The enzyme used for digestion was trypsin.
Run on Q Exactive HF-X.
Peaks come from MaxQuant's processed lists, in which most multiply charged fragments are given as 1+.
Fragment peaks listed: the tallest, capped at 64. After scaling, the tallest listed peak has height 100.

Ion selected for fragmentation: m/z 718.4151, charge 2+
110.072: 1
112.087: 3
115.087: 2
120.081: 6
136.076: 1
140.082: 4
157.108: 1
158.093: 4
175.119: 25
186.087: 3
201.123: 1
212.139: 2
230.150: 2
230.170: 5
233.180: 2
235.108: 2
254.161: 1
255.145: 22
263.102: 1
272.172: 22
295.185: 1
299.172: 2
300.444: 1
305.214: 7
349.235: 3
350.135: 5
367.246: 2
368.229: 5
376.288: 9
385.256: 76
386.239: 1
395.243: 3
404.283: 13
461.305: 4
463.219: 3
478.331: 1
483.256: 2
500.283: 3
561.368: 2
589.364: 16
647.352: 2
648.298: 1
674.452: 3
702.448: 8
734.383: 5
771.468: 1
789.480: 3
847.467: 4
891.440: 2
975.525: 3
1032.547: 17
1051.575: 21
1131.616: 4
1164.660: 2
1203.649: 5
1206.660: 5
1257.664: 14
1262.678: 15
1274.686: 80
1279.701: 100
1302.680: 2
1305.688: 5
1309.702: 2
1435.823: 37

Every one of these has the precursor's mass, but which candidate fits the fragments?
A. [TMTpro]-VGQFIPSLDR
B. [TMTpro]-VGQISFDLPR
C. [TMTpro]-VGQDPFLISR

It's B: [TMTpro]-VGQISFDLPR.

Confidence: high, 99%
Annotation: 112.09 Imm-R-17, 120.08 Imm-F, 157.11 y1-18, 158.09 y1-17, 175.12 y1, 186.09 int. GQ, 201.12 int. IS, 235.11 int. SF, 254.16 y2-18, 255.15 y2-17, 263.10 int. FD, 272.17 y2, 299.17 int. GQI, 305.21 tag ion, 350.14 int. SFD, 367.25 y3-18, 368.23 y3-17, 376.29 a1, 385.26 y3, 404.28 b1, 461.31 b2, 463.22 int. ISFD, 483.26 y4-17, 500.28 y4, 561.37 a3, 589.36 b3, 647.35 y5, 674.45 a4, 702.45 b4, 734.38 y6, 771.47 b5-18, 789.48 b5, 847.47 y7, 975.53 y8, 1032.55 y9, 1051.58 b7, 1164.66 b8, 1435.82 parent